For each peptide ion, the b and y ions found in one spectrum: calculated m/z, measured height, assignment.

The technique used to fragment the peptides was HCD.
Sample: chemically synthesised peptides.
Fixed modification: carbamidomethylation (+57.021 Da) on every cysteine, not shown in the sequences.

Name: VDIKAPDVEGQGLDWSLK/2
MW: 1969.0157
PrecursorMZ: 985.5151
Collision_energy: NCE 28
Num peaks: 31
147.113 6 y1
215.103 6 b2
260.197 8 y2
328.187 16 b3
347.229 7 y3
456.282 23 b4
527.319 91 b5
533.308 26 y4
624.372 2 b6
648.335 7 y5
722.359 9 y13^2
739.398 5 b7
757.878 11 y14^2
761.419 2 y6
818.441 11 y7
821.925 34 y15^2
838.467 7 b8
855.920 2 b16^2
878.467 99 y16^2
935.981 4 y17^2
967.509 9 b9
1003.521 20 y9
1132.563 14 y10
1152.589 2 b11
1231.632 11 y11
1322.695 2 b13
1346.659 2 y12
1437.722 8 b14
1443.711 100 y13
1514.749 34 y14
1642.844 2 y15

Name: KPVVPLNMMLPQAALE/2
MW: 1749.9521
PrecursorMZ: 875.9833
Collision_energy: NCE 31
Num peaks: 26
148.060 15 y1
226.155 5 b2
261.145 38 y2
325.223 11 b3
332.182 3 y3
403.219 4 y4
424.292 52 b4
440.260 5 b8^2
505.780 6 b9^2
521.345 1 b5
562.322 9 b10^2
610.848 3 b11^2
628.330 45 y6
634.429 4 b6
674.878 5 b12^2
710.396 15 b13^2
741.414 4 y7
745.915 6 b14^2
748.472 6 b7
879.512 11 b8
1010.553 23 b9
1123.637 100 b10
1220.689 1 b11
1348.748 5 b12
1419.785 6 b13
1490.822 8 b14

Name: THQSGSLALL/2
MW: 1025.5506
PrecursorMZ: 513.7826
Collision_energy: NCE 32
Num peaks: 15
132.102 23 y1
239.114 13 b2
245.186 31 y2
299.633 1 b6^2
316.223 1 y3
356.175 6 b7^2
367.172 13 b3
391.693 5 b8^2
454.204 4 b4
511.226 4 b5
573.361 1 y6
598.258 26 b6
711.342 47 b7
782.379 100 b8
895.463 10 b9

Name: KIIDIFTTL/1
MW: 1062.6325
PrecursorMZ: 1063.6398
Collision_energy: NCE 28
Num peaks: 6
355.270 15 b3
470.297 59 b4
583.381 100 b5
730.450 87 b6
831.497 76 b7
932.545 77 b8

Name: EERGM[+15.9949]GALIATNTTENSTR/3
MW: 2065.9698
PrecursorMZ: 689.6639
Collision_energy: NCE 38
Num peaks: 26
175.119 12 y1
276.167 6 y2
338.640 3 b6^2
363.199 8 y3
374.158 17 b7^2
415.194 3 b3
430.700 9 b8^2
472.215 1 b4
477.242 30 y4
487.242 1 b9^2
522.761 1 b10^2
606.284 27 y5
619.250 5 b5
676.272 8 b6
707.332 45 y6
731.354 4 b14^2
747.309 48 b7
808.380 40 y7
860.393 100 b8
922.422 36 y8
973.477 17 b9
1023.470 36 y9
1044.514 8 b10
1094.507 32 y10
1145.562 1 b11
1207.591 4 y11

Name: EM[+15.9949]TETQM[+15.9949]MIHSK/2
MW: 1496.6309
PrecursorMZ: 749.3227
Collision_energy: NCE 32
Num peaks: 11
147.113 24 y1
234.145 52 y2
277.085 43 b2
371.204 100 y3
484.288 29 y4
611.284 16 y10^2
615.328 20 y5
762.364 27 y6
890.422 15 y7
991.470 53 y8
1221.560 51 y10

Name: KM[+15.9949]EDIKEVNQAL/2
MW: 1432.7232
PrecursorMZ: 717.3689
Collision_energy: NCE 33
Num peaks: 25
132.102 54 y1
203.139 37 y2
276.138 39 b2
331.198 20 y3
381.197 3 b6^2
405.180 18 b3
445.241 14 y4
445.718 23 b7^2
495.252 40 b8^2
520.207 56 b4
552.274 40 b9^2
616.303 44 b10^2
633.291 100 b5
651.822 37 b11^2
653.321 17 y11^2
673.352 4 y6
761.386 22 b6
801.446 22 y7
890.429 22 b7
914.531 14 y8
989.497 25 b8
1029.557 8 y9
1103.540 14 b9
1158.600 13 y10
1305.635 7 y11

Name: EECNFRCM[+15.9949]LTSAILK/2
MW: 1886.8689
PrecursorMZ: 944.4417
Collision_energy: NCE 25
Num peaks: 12
147.113 71 y1
260.197 90 y2
679.270 43 b10^2
758.305 92 b12^2
814.847 100 b13^2
815.399 30 y13^2
871.389 25 b14^2
879.920 55 y14^2
1256.486 27 b9
1515.603 46 b12
1628.687 99 b13
1741.771 36 b14

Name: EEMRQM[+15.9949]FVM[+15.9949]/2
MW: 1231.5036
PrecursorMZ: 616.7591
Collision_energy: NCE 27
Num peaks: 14
166.053 100 y1
259.092 7 b2
265.122 31 y2
411.168 10 b6^2
412.190 7 y3
484.702 13 b7^2
534.236 3 b8^2
546.234 7 b4
674.293 8 b5
821.328 23 b6
843.385 6 y6
968.396 38 b7
974.426 10 y7
1067.465 61 b8

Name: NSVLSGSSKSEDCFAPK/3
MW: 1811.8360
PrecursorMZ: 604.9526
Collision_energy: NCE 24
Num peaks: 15
147.113 2 y1
202.082 14 b2
244.166 5 y2
301.151 19 b3
414.235 4 b4
501.267 1 b5
541.253 1 y9^2
622.302 2 y5
628.285 4 y11^2
656.796 15 y12^2
700.312 53 y13^2
756.854 100 y14^2
806.388 44 y15^2
849.904 10 y16^2
953.403 2 y8

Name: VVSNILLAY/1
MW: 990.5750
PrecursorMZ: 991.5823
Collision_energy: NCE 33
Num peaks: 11
182.081 5 y1
199.144 44 b2
253.118 8 y2
286.176 11 b3
366.202 3 y3
400.219 60 b4
479.286 3 y4
513.303 100 b5
626.387 38 b6
739.471 11 b7
810.508 5 b8

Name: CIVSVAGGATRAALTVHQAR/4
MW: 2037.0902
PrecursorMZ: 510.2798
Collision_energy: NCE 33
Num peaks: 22
175.119 9 y1
256.140 8 y4^2
274.122 23 b2
373.190 6 b3
374.215 4 y3
451.257 2 y13^3
470.264 2 y14^3
493.943 10 y15^3
511.274 11 y4
526.966 2 y16^3
555.976 1 y17^3
610.342 4 y5
647.871 4 y12^2
676.381 9 y13^2
704.892 56 y14^2
711.390 5 y6
740.411 100 y15^2
789.945 20 y16^2
824.474 4 y7
833.461 47 y17^2
895.511 1 y8
966.548 2 y9